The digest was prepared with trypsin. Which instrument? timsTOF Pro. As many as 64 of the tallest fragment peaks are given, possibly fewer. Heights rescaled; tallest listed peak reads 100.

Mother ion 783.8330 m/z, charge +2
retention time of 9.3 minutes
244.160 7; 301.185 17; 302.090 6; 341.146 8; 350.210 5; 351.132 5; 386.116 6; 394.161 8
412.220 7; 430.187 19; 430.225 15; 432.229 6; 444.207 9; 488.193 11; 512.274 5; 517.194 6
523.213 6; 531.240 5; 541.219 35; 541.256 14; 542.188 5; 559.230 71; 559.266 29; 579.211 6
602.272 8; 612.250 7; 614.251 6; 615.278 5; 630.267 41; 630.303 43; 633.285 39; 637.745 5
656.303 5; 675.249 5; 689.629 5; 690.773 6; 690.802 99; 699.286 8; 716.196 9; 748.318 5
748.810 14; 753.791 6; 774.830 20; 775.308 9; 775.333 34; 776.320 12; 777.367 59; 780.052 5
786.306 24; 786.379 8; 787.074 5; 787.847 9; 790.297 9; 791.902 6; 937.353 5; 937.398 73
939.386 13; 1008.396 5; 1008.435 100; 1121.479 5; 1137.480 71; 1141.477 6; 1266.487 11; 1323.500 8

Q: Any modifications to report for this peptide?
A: The answer is yes: carbamidomethylation on C7.

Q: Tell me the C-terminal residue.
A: Lysine [K].

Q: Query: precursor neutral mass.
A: 1565.651 Da, calculated as (m/z − 1.00728) × 2.

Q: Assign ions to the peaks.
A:
| m/z | ion |
|---|---|
| 244.160 | y2 |
| 301.185 | y3 |
| 430.225 | y4 |
| 559.266 | y5 |
| 630.303 | y6 |
| 777.367 | y7 |
| 937.398 | y8 |
| 1008.435 | y9 |
| 1137.480 | y10 |
| 633.285 | y11^2+ |
| 690.802 | y12^2+ |
| 748.318 | y13^2+ |
| 302.090 | b3 |
| 430.187 | b4 |
| 559.230 | b5 |
| 630.267 | b6 |
| 790.297 | b7 |
| 937.353 | b8 |
| 1008.396 | b9 |
| 1266.487 | b11 |
| 1323.500 | b12 |
| 412.220 | y4-H2O |
| 541.256 | y5-H2O |
| 541.219 | b5-H2O |
| 612.250 | b6-H2O |
| 602.272 | a6 |
| 774.830 | precursor-H2O^2+ |
| 444.207 | DKEA internal |
| 488.193 | DDKE internal |
| 775.333 | precursor-H2O^2+ isotope |

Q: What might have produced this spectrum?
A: ADDKEAC(cam)FAEEGPK, 0.99

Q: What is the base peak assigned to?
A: Assignment for m/z 1008.435: y9, i.e. the last 9 residues (ACFAEEGPK), charge 1+.

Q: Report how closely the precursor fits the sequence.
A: From the calculated m/z, 783.8407, an error of -9.8 ppm follows.

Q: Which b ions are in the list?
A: b3, b4, b5, b6, b7, b8, b9, b11 and b12.